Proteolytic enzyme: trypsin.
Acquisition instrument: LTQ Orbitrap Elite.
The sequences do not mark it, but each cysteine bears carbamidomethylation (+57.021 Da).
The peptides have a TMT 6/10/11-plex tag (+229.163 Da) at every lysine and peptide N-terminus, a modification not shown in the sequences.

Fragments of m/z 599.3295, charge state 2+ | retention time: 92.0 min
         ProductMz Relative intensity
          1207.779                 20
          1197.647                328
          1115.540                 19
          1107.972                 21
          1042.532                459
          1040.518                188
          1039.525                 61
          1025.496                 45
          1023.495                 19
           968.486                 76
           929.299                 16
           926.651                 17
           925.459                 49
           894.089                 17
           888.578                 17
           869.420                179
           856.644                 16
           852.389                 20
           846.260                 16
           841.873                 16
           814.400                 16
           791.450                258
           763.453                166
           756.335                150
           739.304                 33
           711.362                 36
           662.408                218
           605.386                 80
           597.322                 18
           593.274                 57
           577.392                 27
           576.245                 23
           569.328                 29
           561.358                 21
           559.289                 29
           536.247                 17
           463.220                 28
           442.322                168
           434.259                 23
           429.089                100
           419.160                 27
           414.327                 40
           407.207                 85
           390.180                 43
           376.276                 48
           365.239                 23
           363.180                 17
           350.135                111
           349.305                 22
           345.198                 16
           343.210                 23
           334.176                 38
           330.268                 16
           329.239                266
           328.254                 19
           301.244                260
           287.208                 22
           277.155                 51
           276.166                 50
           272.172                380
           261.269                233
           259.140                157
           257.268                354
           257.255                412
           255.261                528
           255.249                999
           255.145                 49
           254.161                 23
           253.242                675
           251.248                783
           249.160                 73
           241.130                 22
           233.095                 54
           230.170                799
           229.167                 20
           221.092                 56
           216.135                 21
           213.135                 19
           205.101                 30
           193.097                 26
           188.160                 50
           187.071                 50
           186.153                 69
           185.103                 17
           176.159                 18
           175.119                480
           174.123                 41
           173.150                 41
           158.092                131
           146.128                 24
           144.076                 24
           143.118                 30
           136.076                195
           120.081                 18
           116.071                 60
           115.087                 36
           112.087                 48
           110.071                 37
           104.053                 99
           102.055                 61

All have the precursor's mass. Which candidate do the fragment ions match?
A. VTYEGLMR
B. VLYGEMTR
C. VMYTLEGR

B, that is, VLYGEMTR. Matches (b and y ions) = 3 for A, 12 for B and 3 for C.

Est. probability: 0.99
Annotation: 175.119: y1, 276.166: y2, 407.207: y3, 536.247: y4, 593.274: y5, 756.335: y6, 869.420: y7, 329.239: b1, 442.322: b2, 605.386: b3, 662.408: b4, 791.450: b5, 158.092: y1-NH3, 259.140: y2-NH3, 390.180: y3-NH3, 576.245: y5-NH3, 739.304: y6-NH3, 852.389: y7-NH3, 301.244: a1, 414.327: a2, 577.392: a3, 763.453: a5, 1197.647: prec, 334.176: int LYG, 350.135: int YGE, 419.160: int GEMT, 463.220: int LYGE, 102.055: E immonium, 104.053: M immonium, 112.087: R-NH3 immonium, 136.076: Y immonium, 230.170: whole tag